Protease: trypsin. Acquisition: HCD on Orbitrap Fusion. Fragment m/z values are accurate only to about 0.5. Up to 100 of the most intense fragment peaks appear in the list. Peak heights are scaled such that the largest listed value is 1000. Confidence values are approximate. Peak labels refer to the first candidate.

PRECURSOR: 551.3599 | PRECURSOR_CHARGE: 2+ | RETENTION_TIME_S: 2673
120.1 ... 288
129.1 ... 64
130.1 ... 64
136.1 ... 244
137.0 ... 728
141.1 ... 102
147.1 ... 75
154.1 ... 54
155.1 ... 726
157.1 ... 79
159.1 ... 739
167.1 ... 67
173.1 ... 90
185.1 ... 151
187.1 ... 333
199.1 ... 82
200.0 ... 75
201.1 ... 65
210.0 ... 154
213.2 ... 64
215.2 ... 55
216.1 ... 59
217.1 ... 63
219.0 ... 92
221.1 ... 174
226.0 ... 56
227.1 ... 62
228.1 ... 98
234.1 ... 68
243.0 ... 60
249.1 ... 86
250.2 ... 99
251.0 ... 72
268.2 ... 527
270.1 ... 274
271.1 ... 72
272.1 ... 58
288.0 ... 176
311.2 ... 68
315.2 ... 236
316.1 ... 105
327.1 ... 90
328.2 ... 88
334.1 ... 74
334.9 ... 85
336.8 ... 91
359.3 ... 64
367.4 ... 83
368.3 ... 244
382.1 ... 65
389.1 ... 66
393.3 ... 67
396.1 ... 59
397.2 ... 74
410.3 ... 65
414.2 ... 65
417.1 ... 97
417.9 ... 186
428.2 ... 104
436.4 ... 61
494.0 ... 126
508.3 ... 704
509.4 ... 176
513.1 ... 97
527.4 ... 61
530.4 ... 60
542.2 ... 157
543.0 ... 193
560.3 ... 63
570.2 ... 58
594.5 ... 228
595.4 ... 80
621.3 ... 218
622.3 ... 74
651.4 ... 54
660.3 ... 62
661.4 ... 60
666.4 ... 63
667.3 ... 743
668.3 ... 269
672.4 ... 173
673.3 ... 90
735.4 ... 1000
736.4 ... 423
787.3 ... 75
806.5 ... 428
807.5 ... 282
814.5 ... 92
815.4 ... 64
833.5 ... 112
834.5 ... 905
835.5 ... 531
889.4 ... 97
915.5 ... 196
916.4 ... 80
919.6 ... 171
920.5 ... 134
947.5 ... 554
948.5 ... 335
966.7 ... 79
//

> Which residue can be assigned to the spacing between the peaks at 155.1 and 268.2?
The residue matching the gap of 113.1 is leucine or isoleucine (L/I), residue mass 113.1.

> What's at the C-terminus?
K (lysine).

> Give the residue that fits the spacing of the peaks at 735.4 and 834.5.
Measured gap 99.1 versus residue mass 99.1: a match to valine (V).

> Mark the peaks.
155.1	y1 +K[Label:13C(6)15N(2)]
268.2	y2 +L
594.5	y5 +INV
393.3	b3 +R[Label:13C(6)15N(4)]LL
508.3	b4 +D
621.3	b5 +I
735.4	b6 +N
368.3	b6²⁺
834.5	b7 +V
947.5	b8 +L
137.0	y1-H2O
250.2	y2-H2O
919.6	a8
542.2	precursor-H2O²⁺
509.4	b4 M+1
595.4	y5 M+1
622.3	b5 M+1
736.4	b6 M+1
835.5	b7 M+1
948.5	b8 M+1

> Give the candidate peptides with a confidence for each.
{"R[Label:13C(6)15N(4)]LLDINVLK[Label:13C(6)15N(2)]": "99%"}

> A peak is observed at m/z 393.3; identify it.
The peak at m/z 393.3 belongs to b3, i.e. the first 3 residues (RLL), charge 1+.

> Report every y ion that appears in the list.
y1, y2 and y5.

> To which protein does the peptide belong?
Protein GCN20 (GCN20, P43535), residues 97 to 105.